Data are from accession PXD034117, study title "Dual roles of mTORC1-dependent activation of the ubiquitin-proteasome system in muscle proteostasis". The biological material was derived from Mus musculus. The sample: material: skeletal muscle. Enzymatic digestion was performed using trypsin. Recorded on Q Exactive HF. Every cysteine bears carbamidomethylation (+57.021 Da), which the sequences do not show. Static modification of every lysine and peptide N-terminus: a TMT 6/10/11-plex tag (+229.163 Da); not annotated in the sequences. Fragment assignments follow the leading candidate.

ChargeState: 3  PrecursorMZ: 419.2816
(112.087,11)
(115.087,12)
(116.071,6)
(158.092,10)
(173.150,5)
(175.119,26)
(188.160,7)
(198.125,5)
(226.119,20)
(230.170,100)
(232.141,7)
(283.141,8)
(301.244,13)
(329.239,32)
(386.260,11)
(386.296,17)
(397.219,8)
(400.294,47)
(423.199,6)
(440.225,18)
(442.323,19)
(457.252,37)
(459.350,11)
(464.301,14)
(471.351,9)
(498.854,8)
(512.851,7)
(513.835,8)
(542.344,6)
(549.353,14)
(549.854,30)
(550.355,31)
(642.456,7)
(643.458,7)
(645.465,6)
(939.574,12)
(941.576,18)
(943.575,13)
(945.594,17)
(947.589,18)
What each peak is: 230.170: tag ion, 400.294: b3++, 457.252: y4+, 329.239: b1+, 175.119: y1+, 442.323: b2+, 440.225: y4-NH3+, 464.301: y6++, 301.244: a1+, 112.087: imm R-NH3, 158.092: y1-NH3+, 283.141: int PQG, 232.141: y2+, 512.851: b5++
Candidate peptides:
  VLKPQGR, very strong, 99%
Mods: only the fixed ones; Calculated monoisotopic mass: 1254.8178 Da; Backbone bonds with an ion: 5 of 6; Protein: Titin (Ttn, A2ASS6)